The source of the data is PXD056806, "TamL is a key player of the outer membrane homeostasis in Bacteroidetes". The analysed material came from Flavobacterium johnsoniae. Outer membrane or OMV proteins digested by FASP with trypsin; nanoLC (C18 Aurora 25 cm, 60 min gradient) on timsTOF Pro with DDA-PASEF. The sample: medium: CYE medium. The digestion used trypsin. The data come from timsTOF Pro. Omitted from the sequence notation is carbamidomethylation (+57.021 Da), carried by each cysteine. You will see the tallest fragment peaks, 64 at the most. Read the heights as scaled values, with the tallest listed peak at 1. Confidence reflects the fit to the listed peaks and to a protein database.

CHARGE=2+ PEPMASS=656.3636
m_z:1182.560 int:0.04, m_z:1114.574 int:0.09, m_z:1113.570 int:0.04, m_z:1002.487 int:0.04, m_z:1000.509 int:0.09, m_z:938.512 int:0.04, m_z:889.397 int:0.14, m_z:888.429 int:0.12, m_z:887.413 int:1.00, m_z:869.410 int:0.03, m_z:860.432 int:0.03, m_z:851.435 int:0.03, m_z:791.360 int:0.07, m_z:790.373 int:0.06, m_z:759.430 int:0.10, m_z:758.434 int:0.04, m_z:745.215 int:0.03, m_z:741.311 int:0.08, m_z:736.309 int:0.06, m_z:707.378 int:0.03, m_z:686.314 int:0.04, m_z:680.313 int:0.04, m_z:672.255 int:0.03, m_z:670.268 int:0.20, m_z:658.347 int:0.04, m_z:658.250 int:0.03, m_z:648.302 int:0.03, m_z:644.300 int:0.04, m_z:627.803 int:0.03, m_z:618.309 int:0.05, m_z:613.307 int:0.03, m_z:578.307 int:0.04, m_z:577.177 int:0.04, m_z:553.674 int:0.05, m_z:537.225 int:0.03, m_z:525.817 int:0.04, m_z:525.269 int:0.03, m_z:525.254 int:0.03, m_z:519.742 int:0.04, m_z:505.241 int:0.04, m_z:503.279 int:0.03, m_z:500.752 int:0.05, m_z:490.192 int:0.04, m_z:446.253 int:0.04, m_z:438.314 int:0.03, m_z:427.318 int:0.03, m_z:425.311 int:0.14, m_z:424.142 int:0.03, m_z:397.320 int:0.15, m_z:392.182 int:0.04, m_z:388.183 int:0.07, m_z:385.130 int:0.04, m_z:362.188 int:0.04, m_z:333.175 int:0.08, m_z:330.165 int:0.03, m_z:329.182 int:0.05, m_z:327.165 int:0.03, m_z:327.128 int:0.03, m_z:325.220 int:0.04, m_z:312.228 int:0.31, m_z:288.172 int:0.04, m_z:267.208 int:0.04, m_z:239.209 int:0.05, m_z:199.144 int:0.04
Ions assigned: y3 = 333.175, y4 = 446.253, y5 = 503.279, y6 = 618.309, y8 = 790.373, y9 = 887.413, y10 = 1000.509, y10^2 = 500.752, y11 = 1113.570, b2 = 199.144, b3 = 312.228, b4 = 425.311, y9-18 = 869.410
Rank 1: VVIIPGDDGLN(deam)AK, probable
PTMs: deamidation on N11 | Molecular formula: C58H98N14O20 | Monoisotopic mass: 1310.7082 Da | Precursor mass error: +3.4 ppm | Share of listed intensity explained: 43% | Bond coverage: 8 of 12 | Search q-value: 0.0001 | Protein: Hypothetical lipoprotein (Fjoh_2342, A5FHF7) | Position in protein: 133-145 | Order not shown by the fragments: G6-D7, N11-K13